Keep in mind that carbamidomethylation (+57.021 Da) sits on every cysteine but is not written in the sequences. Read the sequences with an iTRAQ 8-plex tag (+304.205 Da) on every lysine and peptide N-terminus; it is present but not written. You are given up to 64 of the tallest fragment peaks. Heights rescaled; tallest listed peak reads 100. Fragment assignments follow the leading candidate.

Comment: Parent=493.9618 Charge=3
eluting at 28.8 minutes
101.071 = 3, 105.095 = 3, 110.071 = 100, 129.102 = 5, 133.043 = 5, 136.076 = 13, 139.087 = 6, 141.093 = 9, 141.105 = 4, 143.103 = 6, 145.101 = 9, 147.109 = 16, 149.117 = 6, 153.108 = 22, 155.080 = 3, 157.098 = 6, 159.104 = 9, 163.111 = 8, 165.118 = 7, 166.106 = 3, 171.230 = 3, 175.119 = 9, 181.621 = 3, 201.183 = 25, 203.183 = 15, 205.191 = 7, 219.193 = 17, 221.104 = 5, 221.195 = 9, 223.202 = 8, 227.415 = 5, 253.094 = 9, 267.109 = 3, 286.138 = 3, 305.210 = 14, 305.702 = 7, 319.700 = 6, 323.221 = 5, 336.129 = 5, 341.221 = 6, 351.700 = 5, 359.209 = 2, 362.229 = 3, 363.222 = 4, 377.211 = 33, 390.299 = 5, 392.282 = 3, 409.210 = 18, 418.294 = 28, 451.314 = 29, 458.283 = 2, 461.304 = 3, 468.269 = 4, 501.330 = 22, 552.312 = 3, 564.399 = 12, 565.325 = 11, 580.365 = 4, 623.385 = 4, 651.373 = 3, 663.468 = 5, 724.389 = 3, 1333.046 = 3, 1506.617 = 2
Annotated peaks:
* 451.314 = y1 +K
* 564.399 = y2 +I
* 663.468 = y3 +V
* 458.283 = y5²⁺ +HD
* 418.294 = b1 +I
* 565.325 = b2 +M(ox)
* 351.700 = b3²⁺ +H
* 409.210 = b4²⁺ +D
* 501.330 = b2-CH4SO
* 390.299 = a1
* 110.071 = Imm-H
* 305.210 = whole tag
Proposed peptides: {"IM(ox)HDVIK": "98%"}
Formula: C52[13C]14H114N16[15N]2O17S
Calculated monoisotopic mass: 1478.8740 Da
Precursor mass error: -7.1 ppm
Share of listed intensity explained: 41%
Cleavages seen: 6 of 6
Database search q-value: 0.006
Organism: Capra hircus

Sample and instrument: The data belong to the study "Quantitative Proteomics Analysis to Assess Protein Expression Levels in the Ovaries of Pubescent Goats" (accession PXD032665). The sample was taken from Capra hircus. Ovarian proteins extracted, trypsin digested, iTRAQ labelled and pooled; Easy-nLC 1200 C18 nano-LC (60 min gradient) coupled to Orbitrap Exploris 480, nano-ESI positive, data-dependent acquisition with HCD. Conditions of this sample: strain: Anhui white goat; material: ovary; itraq mix: prepubertal and pubertal ovaries. The digest was prepared with trypsin.